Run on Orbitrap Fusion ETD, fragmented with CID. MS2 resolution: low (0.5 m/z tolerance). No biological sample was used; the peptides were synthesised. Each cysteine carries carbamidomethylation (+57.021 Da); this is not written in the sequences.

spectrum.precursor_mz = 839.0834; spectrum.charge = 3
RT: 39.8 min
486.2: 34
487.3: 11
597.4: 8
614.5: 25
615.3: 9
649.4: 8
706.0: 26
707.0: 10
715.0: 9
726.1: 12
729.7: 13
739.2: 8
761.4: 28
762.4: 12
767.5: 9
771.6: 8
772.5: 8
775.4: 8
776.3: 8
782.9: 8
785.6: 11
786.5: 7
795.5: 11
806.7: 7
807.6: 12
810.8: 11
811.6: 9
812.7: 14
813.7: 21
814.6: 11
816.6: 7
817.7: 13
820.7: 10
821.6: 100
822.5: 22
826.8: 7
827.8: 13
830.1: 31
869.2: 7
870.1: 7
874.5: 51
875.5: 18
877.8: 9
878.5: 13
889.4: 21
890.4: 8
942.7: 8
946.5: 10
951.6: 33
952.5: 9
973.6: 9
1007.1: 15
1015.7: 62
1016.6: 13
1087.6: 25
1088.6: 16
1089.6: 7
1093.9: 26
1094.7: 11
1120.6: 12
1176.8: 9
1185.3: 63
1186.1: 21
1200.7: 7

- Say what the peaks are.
  y4 486.2; y6 761.4; y7 874.5; y8 973.6; y9 1087.6; y10 1200.7; y14++ 785.6; b6 776.3; b7 889.4; b8 946.5; b13++ 715.0; b15++ 821.6; b17++ 951.6; b18++ 1015.7; b20++ 1120.6; b21++ 1185.3; y5-NH3 597.4; b12-H2O++ 649.4; y4 isotope 487.3; y6 isotope 762.4; y7 isotope 875.5; b7 isotope 890.4; y9 isotope 1088.6

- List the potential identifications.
  1. HLSDYCIGPNASINVIM[+15.9949]QPLEK (confidence 99%)

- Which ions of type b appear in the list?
  b6, b7, b8, b13, b15, b17, b18, b20 and b21.